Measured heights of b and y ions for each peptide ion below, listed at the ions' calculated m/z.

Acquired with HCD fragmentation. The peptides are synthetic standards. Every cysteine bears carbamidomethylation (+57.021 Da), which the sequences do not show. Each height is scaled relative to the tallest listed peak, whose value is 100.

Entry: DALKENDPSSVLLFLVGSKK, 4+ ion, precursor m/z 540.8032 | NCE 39
(147.113 23) (y1)
(187.071 41) (b2)
(211.143 2) (y6+++)
(259.668 7) (y5++)
(275.208 18) (y2)
(300.155 9) (b3)
(316.211 3) (y6++)
(336.172 3) (b6++)
(362.240 16) (y3)
(389.745 8) (y7++)
(393.685 5) (b7++)
(419.261 100) (y4)
(428.250 2) (b4)
(446.287 6) (y8++)
(502.829 10) (y9++)
(518.330 91) (y5)
(552.363 4) (y10++)
(557.293 15) (b5)
(595.879 7) (y11++)
(631.414 62) (y6)
(639.395 7) (y12++)
(671.336 19) (b6)
(687.921 11) (y13++)
(745.435 3) (y14++)
(778.482 82) (y7)
(786.363 50) (b7)
(891.566 45) (y8)
(1004.650 27) (y9)
(1057.480 4) (b10)
(1103.719 3) (y10)
(1156.548 3) (b11)
(1190.751 4) (y11)
(1277.783 3) (y12)

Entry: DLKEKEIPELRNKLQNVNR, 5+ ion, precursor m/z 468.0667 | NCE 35
(175.119 18) (y1)
(229.118 4) (b2)
(289.162 15) (y2)
(315.670 1) (y5++)
(372.200 4) (b6++)
(381.223 2) (y9+++)
(388.230 12) (y3)
(399.224 2) (b10+++)
(418.918 34) (y10+++)
(428.742 4) (b7++)
(436.259 1) (y7++)
(451.258 1) (b11+++)
(461.932 3) (y11+++)
(477.269 1) (b8++)
(486.256 6) (b4)
(489.272 7) (b12+++)
(493.281 2) (y8++)
(494.283 100) (y12+++)
(502.273 20) (y4)
(531.978 6) (y13+++)
(541.790 1) (b9++)
(569.665 1) (b14+++)
(571.331 2) (y9++)
(574.992 1) (y14+++)
(612.351 3) (b15+++)
(614.351 2) (b5)
(617.690 3) (y15+++)
(627.873 9) (y10++)
(630.332 11) (y5)
(660.704 2) (y16+++)
(683.388 2) (b17+++)
(692.394 7) (y11++)
(733.404 2) (b12++)
(740.921 22) (y12++)
(743.416 5) (y6)
(797.463 3) (y13++)
(856.477 1) (b7)
(861.984 2) (y14++)

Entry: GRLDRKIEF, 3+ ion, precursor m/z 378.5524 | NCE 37
(166.086 75) (y1)
(214.130 16) (b2)
(299.675 66) (b5++)
(327.214 8) (b3)
(363.722 100) (b6++)
(420.264 7) (b7++)
(442.241 44) (b4)
(484.785 15) (b8++)
(598.342 18) (b5)

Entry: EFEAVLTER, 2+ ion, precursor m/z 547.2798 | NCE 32
(175.119 14) (y1)
(277.118 16) (b2)
(304.162 8) (y2)
(405.209 39) (y3)
(406.161 7) (b3)
(477.198 3) (b4)
(518.293 100) (y4)
(617.362 58) (y5)
(688.399 65) (y6)
(817.441 56) (y7)
(964.510 2) (y8)

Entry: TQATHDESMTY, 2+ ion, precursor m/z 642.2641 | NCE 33
(182.081 100) (y1)
(230.114 34) (b2)
(283.129 92) (y2)
(301.151 7) (b3)
(392.167 5) (b7++)
(402.198 6) (b4)
(435.683 10) (b8++)
(539.257 10) (b5)
(551.727 5) (b10++)
(654.284 23) (b6)
(783.327 33) (b7)
(870.359 80) (b8)
(882.330 6) (y7)
(983.378 34) (y8)
(1001.399 29) (b9)
(1054.415 7) (y9)
(1102.447 7) (b10)

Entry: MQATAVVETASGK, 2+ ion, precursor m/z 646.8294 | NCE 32
(147.113 5) (y1)
(204.134 7) (y2)
(260.106 100) (b2)
(291.166 18) (y3)
(331.143 33) (b3)
(362.203 14) (y4)
(432.191 5) (b4)
(463.251 25) (y5)
(503.228 3) (b5)
(592.294 26) (y6)
(691.362 41) (y7)
(790.430 29) (y8)
(830.408 1) (b8)
(861.468 28) (y9)
(962.515 35) (y10)
(1033.552 62) (y11)
(1161.611 3) (y12)

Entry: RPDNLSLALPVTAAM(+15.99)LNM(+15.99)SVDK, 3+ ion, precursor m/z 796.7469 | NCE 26
(147.113 4) (y1)
(262.140 10) (y2)
(361.208 2) (y3)
(369.188 2) (b3)
(398.719 3) (b7++)
(434.238 21) (b8++)
(448.240 6) (y4)
(485.223 2) (y8++)
(490.780 15) (b9++)
(520.741 6) (y9++)
(539.306 15) (b10++)
(588.840 3) (b11++)
(595.276 4) (y5)
(596.315 1) (b5)
(606.784 8) (y11++)
(639.364 7) (b12++)
(674.883 2) (b13++)
(683.347 6) (b6)
(704.844 42) (y13++)
(709.319 17) (y6)
(710.401 4) (b14++)
(761.386 5) (y14++)
(783.919 5) (b15++)
(796.431 29) (b7)
(822.403 14) (y7)
(867.468 46) (b8)
(969.438 13) (y8)
(971.000 2) (b18++)
(980.552 100) (b9)
(1040.475 24) (y9)
(1064.050 2) (b20++)
(1111.512 18) (y10)
(1121.564 1) (b21++)
(1176.674 11) (b11)
(1212.560 23) (y11)
(1277.721 4) (b12)
(1311.628 5) (y12)
(1348.758 3) (b13)
(1408.681 23) (y13)
(1419.795 2) (b14)

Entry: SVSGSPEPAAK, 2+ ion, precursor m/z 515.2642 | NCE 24
(147.113 1) (y1)
(187.108 45) (b2)
(274.140 8) (b3)
(306.671 2) (y6++)
(331.161 2) (b4)
(350.187 3) (y7++)
(386.240 6) (y4)
(418.193 8) (b5)
(422.214 11) (y9++)
(471.748 2) (y10++)
(612.335 33) (y6)
(644.289 1) (b7)
(699.367 6) (y7)
(756.389 14) (y8)
(843.421 100) (y9)

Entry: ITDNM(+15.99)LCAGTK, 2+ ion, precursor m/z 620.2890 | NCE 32
(147.113 21) (y1)
(215.139 58) (b2)
(248.160 14) (y2)
(305.182 47) (y3)
(330.166 6) (b3)
(376.219 55) (y4)
(398.688 7) (y7++)
(444.209 6) (b4)
(455.710 17) (y8++)
(513.223 5) (y9++)
(536.250 100) (y5)
(563.747 24) (y10++)
(591.244 12) (b5)
(649.334 86) (y6)
(796.369 32) (y7)
(910.412 42) (y8)
(992.418 1) (b9)
(1025.439 91) (y9)
(1126.487 60) (y10)

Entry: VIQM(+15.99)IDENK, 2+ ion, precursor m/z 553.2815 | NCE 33
(147.113 20) (y1)
(213.160 77) (b2)
(261.156 72) (y2)
(309.658 2) (y5++)
(341.218 36) (b3)
(383.176 3) (y6++)
(390.198 43) (y3)
(447.205 35) (y7++)
(488.254 14) (b4)
(503.747 17) (y8++)
(505.225 100) (y4)
(618.309 85) (y5)
(716.365 1) (b6)
(765.345 82) (y6)
(893.403 89) (y7)
(1006.487 17) (y8)

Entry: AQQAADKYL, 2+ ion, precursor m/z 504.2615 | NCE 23
(132.102 19) (y1)
(200.103 100) (b2)
(295.165 12) (y2)
(328.162 31) (b3)
(399.199 12) (b4)
(404.714 16) (y7++)
(423.260 11) (y3)
(438.714 7) (b8++)
(468.743 14) (y8++)
(470.236 7) (b5)
(538.287 19) (y4)
(585.263 9) (b6)
(609.324 39) (y5)
(680.361 63) (y6)
(713.358 13) (b7)
(808.420 100) (y7)
(876.421 29) (b8)

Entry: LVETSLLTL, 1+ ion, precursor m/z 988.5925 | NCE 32
(213.160 100) (b2)
(233.150 30) (y2)
(342.202 81) (b3)
(346.234 9) (y3)
(443.250 56) (b4)
(459.318 2) (y4)
(530.282 84) (b5)
(643.366 86) (b6)
(756.450 19) (b7)
(857.498 12) (b8)

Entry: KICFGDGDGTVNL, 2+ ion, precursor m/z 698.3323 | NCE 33
(132.102 18) (y1)
(242.186 11) (b2)
(246.145 100) (y2)
(345.213 6) (y3)
(402.217 22) (b3)
(447.195 4) (b8++)
(475.705 3) (b9++)
(526.229 10) (b10++)
(549.285 15) (b4)
(606.307 6) (b5)
(632.785 1) (b12++)
(675.331 2) (y7)
(721.334 25) (b6)
(778.355 7) (b7)
(847.379 3) (y9)
(893.382 23) (b8)
(950.404 15) (b9)
(1051.451 40) (b10)
(1150.520 18) (b11)
(1264.563 3) (b12)